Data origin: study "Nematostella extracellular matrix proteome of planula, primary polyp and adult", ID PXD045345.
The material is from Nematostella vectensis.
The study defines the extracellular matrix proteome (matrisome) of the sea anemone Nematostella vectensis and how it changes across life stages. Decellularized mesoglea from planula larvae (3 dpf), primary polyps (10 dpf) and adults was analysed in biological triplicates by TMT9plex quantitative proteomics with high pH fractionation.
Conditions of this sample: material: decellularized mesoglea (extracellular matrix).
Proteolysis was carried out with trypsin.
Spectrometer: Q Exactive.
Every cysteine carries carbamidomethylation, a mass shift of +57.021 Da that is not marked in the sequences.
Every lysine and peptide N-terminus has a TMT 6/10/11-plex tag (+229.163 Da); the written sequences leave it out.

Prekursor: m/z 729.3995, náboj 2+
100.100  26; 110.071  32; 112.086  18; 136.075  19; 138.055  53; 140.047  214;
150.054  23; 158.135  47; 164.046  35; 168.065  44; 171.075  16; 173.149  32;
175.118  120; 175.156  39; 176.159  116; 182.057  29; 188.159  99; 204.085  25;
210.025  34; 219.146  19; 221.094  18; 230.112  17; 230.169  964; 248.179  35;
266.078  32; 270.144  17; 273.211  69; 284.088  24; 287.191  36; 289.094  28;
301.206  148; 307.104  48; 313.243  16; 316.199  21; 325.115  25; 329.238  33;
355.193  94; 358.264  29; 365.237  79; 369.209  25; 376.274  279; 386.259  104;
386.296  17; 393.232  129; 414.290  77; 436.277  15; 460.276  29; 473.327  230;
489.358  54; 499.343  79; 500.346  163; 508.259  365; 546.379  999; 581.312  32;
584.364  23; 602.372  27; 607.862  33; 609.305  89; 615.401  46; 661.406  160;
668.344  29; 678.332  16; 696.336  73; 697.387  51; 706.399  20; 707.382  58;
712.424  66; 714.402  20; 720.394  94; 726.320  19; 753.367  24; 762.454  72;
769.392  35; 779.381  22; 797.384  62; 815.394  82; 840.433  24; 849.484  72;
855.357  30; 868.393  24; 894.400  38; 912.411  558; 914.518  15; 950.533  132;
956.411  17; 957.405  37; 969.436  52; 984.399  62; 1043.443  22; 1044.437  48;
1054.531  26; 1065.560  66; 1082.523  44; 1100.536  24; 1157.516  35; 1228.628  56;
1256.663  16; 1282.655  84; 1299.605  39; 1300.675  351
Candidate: YDTSTN[+0.9840]GLK
Estimated probability: 99%
Chemical formula: C58[13C]8H106N12[15N]2O22
Explained intensity: 55%
Cleavages seen: 8 of 8
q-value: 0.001
Neutral mass: 1456.784 Da
Fragment ions: immonium Y = 136.075; whole tag = 230.169; y1-18 = 358.264; a1 = 365.237; y1 = 376.274; b1 = 393.232; y2 = 489.358; b2 = 508.259; y3 = 546.379; a3 = 581.312; b3 = 609.305; y4 = 661.406; a4 = 668.344; b4-18 = 678.332; b4 = 696.336; precursor-18^2 = 720.394; y5 = 762.454; a5 = 769.392; b5-18 = 779.381; b5 = 797.384; y6 = 849.484; b6-18 = 894.400; b6 = 912.411; y7 = 950.533; b7 = 969.436; y8 = 1065.560; b8 = 1082.523